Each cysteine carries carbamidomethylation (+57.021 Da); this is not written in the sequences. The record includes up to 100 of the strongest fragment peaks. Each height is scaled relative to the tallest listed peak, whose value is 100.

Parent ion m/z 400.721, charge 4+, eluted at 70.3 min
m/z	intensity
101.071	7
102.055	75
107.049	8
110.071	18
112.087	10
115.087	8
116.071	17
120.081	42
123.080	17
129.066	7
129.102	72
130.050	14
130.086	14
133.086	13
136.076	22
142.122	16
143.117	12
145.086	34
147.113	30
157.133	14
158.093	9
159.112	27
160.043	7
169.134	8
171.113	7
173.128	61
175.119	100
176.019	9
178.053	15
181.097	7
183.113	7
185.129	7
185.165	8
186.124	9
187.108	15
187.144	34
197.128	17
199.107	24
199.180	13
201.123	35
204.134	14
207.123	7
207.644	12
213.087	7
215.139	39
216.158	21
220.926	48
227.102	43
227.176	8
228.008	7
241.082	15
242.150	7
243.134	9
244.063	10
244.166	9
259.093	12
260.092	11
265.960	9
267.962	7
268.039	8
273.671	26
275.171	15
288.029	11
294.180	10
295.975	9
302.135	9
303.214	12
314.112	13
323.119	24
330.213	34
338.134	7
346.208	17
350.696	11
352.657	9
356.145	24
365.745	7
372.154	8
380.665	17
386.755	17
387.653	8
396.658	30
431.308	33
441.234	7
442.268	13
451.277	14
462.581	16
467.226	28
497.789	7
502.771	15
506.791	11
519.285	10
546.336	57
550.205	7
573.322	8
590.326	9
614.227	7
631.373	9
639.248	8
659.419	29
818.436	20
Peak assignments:
m/z 102.055: E immonium
m/z 112.087: R-NH3 immonium
m/z 158.093: y1-NH3
m/z 175.119: y1
m/z 187.144: a2
m/z 197.128: b2-H2O
m/z 207.644: y3-NH3^2
m/z 215.139: b2
m/z 216.158: y3^2
m/z 273.671: y4^2
m/z 294.180: b3-H2O
m/z 303.214: y2
m/z 330.213: y5^2
m/z 338.134: internal-PEE-H2O
m/z 356.145: internal-PEE
m/z 386.755: y6^2
m/z 431.308: y3
m/z 441.234: b4
m/z 442.268: y7-H2O^2
m/z 451.277: y7^2
m/z 462.581: y11^3
m/z 506.791: y8-H2O^2
m/z 546.336: y4
m/z 614.227: internal-PEEEE
m/z 659.419: y5
Suggested sequence: LTPEEEEILN(+0.98)KKR, probability 99%
Modified residues: deamidation on N10 | Bonds covered: 9 of 12 | Protein match: Small ribosomal subunit protein eS8 (RPS8, P62241) | Location: 129-141 | Organism: Homo sapiens | Order not fixed by the main ion series: L1-T2, P3-E4

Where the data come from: Biological source: Homo sapiens. Conditions of this sample: strain: primary erythroid progenitor (CFU-E) cells; material: whole cell lysate; clinical group: healthy donor; treatment: unstimulated, growth factor deprived; method: label-free LC-MS/MS, Q Exactive. Proteolysis: trypsin. Which fragmentation method? HCD.